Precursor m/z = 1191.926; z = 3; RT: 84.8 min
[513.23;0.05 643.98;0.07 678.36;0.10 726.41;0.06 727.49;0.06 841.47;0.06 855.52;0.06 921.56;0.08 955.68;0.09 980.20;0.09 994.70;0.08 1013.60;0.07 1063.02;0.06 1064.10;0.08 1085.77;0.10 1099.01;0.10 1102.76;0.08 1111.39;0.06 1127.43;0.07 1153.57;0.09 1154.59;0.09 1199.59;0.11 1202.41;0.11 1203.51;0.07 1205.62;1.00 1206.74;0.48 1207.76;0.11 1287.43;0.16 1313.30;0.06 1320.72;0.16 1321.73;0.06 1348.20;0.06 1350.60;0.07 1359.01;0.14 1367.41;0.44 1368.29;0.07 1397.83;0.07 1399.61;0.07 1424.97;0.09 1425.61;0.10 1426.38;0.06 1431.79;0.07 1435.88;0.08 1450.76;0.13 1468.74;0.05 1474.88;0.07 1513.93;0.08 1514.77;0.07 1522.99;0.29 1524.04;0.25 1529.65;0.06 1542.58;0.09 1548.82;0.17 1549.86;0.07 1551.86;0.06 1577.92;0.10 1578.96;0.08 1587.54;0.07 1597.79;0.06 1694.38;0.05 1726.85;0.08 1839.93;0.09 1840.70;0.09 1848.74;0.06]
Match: LKC(cam)QPVDC(cam)GIPESIENGKVEDPESTLFGSVIR [fairly high, 90%]
Chemical formula: C153H249N41O53S2
Matched intensity: 55%
Backbone bonds with an ion: 13 of 31
From protein: Complement C1s subcomponent (C1S, P09871)
Residues the ladder does not order: L1-Q4, P5-V6, G9-I10, P11-E12, S13-I14, N16-K18, P22-L26, F27-R32
Peak annotations:
678.36: y6
726.41: b6
841.47: b7
980.20: y18-18^2
1013.60: b18^2
1063.02: b19^2
1127.43: b20^2
1153.57: y21^2 or b10-18
1202.41: y22^2
1205.62: y11
1206.74: y11 isotope
1287.43: y24^2
1320.72: y12
1321.73: y12 isotope
1367.41: y25^2
1397.83: b12
1424.97: y26^2
1431.79: y13-18
1522.99: y28^2
1548.82: y14
1549.86: y14 isotope
1577.92: y29-18^2
1597.79: b14
1726.85: b15

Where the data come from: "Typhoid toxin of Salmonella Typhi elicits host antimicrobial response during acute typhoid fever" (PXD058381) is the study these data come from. Organism: Homo sapiens. Conditions of this sample: material: blood plasma, immunodepleted of 14 abundant proteins. The peptides come from proteins digested with trypsin. The peptide ions were fragmented by CID; the mass spectrometer was LTQ Orbitrap Elite. MS2 resolution: low (0.5 m/z tolerance).